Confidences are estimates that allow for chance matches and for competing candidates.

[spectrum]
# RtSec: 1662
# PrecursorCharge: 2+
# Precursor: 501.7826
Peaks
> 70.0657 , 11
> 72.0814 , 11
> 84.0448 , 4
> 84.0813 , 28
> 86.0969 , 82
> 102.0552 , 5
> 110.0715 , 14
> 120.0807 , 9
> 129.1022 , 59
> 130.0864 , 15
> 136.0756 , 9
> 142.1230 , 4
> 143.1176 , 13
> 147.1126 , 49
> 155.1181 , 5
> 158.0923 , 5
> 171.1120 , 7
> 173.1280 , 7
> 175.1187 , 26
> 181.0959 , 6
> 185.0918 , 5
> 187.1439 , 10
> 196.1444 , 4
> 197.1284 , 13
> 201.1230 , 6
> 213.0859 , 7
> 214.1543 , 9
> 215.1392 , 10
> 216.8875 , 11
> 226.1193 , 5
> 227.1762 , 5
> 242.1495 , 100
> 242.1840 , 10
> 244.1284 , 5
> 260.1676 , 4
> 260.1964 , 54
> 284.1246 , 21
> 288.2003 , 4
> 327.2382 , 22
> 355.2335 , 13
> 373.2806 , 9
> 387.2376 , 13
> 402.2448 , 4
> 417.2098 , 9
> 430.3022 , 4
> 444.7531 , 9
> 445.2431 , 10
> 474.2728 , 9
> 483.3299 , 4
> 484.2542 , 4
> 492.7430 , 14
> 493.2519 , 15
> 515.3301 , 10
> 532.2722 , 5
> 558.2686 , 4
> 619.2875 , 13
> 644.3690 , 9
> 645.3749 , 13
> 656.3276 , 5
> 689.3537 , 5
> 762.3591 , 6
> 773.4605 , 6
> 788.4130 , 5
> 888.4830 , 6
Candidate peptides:
  LTVDVDGRK (75%)
  something else (25%)
Peak identities: 72.0814 is imm V, 84.0813 is imm K-17, 86.0969 is imm L/I, 129.1022 is y1-18, 130.0864 is y1-17, 147.1126 is y1, 187.1439 is a2, 197.1284 is b2-18, 215.1392 is b2, 445.2431 is y8(2+), 689.3537 is y6, 788.4130 is y7

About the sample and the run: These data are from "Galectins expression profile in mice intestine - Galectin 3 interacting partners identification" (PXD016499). Source species: Mus musculus. Experimental condition: strain: C57BL/6; material: jejunum enterocytes. The digestion used trypsin. Dissociation method: HCD.